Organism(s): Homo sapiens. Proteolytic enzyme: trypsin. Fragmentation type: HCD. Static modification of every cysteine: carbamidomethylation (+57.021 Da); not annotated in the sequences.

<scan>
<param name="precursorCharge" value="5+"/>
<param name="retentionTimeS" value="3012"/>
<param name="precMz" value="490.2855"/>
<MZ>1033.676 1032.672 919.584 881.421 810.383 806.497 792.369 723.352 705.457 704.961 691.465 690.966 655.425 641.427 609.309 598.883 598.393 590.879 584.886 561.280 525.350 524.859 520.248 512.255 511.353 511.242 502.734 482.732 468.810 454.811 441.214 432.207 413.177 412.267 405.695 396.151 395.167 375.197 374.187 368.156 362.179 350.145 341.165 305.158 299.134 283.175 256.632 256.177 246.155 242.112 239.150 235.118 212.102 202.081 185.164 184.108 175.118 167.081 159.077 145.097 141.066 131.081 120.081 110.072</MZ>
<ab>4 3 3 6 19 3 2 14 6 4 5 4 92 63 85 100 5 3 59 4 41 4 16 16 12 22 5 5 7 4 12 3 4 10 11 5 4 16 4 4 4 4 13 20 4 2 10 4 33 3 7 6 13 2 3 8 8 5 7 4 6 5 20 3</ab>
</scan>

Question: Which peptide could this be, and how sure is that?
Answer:
* VRGLQLRLLFLVGTASNPHEAR (99%)

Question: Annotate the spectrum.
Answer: imm H = 110.072 | b(2)-17(2+) = 120.081 | int GT-28 = 131.081 | int GT-18 = 141.066 | int GT = 159.077 | y(1) = 175.118 | int NP-28 = 184.108 | int SN = 202.081 | int NP = 212.102 | int PH = 235.118 | b(2)-17 = 239.150 | y(2) = 246.155 | b(2) = 256.177 | y(4)(2+) = 256.632 | int SNP = 299.134 | y(5)(2+) = 305.158 | y(6)(2+) = 362.179 | y(3) = 375.197 | y(7)(2+) = 405.695 | b(7)(2+) = 412.267 | y(8)-18(2+) = 432.207 | y(8)(2+) = 441.214 | b(8)(2+) = 468.810 | y(9)-18(2+) = 482.732 | y(10)-18(2+) = 511.242 | y(4) = 512.255 | y(10)(2+) = 520.248 | b(9)(2+) = 525.350 | b(10)(2+) = 598.883 | y(5) = 609.309 | b(11)(2+) = 655.425 | b(12)(2+) = 704.961 | b(12)(2+) isotope = 705.457 | y(6) = 723.352 | y(7)-18 = 792.369 | b(7)-17 = 806.497 | y(7) = 810.383 | y(8) = 881.421 | b(8)-17 = 919.584 | b(9)-17 = 1032.672 | b(9)-17 isotope = 1033.676

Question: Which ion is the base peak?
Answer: Assignment for m/z 598.883: b(10)(2+), i.e. the first 10 residues (VRGLQLRLLF), charge 2+.

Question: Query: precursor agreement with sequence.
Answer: The m/z should be 490.2857 in theory, so the error is -0.4 ppm.

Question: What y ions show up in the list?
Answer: y1, y2, y3, y4, y5, y6, y7, y8 and y10.

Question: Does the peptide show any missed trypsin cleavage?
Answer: 2 missed: after R2 and R7.